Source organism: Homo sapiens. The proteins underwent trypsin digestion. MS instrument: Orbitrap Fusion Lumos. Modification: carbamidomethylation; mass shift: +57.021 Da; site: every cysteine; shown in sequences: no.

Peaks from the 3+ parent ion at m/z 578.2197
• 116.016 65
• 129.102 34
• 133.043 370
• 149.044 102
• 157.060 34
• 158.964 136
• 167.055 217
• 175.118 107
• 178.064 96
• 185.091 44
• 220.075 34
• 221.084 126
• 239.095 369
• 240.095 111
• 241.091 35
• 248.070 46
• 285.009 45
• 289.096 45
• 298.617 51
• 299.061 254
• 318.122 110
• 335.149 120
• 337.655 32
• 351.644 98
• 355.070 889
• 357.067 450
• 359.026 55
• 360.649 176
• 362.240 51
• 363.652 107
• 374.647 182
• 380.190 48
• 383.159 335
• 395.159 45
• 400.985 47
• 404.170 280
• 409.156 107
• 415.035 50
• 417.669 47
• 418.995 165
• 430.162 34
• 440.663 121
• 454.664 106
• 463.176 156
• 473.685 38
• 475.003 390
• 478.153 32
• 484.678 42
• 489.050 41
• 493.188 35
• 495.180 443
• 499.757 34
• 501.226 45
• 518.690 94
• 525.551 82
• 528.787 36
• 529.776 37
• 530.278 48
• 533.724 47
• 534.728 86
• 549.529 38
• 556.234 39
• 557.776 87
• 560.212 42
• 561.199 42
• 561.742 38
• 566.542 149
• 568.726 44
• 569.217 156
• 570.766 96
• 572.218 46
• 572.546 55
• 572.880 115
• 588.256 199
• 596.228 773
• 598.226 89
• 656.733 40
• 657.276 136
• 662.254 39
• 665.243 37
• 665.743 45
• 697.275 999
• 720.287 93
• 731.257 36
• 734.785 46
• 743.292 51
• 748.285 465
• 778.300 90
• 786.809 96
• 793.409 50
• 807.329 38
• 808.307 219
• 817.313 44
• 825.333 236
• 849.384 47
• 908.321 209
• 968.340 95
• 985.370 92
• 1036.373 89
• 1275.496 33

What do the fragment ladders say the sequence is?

Given a precursor m/z of 578.2197 and a charge of 3+, the neutral mass equals 1731.637 Da.

y series from the C-terminal end, starting value H2O + H+ (19.018):
y1 175.118: +156.100 = R
y2 335.149: +160.031 = C(+57.02)
y3 495.180: +160.031 = C(+57.02)
y4 596.228: +101.048 = T
y5 697.275: +101.047 = T
y6 825.333: +128.058 = Q
y7 985.370: +160.037 = C(+57.02)
From the last y ion up to MH+: 747.27 = a gap (residues unknown)

b ladder, read from the N-terminal end, beginning with a proton (1.007):
b2 248.070: +247.063 = possibly C(+57.02) + S
b3 404.170: +156.100 = R
b4 501.226: +97.056 = P
b5 588.256: +87.030 = S
b6 748.285: +160.029 = C(+57.02)
b7 908.321: +160.036 = C(+57.02)
b8 1036.373: +128.052 = Q

These singly charged ions give only part of the sequence: [gap 247.063]RPSCCQTTCCR.

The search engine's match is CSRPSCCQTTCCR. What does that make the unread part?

The gap of 247.063 is C(+57.02)S, calculated 247.063.
The peptide's calculated mass is 1731.637 Da.

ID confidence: 99%
Fragment ions: y1 (175.118); y2 (335.149); y3 (495.180); y4 (596.228); y4++ (298.617); y5 (697.275); y6 (825.333); y7 (985.370); y7++ (493.188); y10++ (665.243); y11++ (743.292); y12++ (786.809); b2 (248.070); b3 (404.170); b4 (501.226); b5 (588.256); b6 (748.285); b6++ (374.647); b7 (908.321); b7++ (454.664); b8 (1036.373); b8++ (518.690); b9++ (569.217); y2-NH3 (318.122); y3-NH3 (478.153); y6-H2O (807.329); y6-NH3 (808.307); y7-NH3 (968.340); y7-NH3++ (484.678); y10-NH3++ (656.733); y11-NH3++ (734.785); y12-NH3++ (778.300); b6-NH3 (731.257); b9-H2O++ (560.212); a1 (133.043); a2 (220.075); a6 (720.287); precursor-H2O+++ (572.218); precursor-NH3+++ (572.546); int PS (185.091); int CQ (289.096); y10++ isotope (665.743)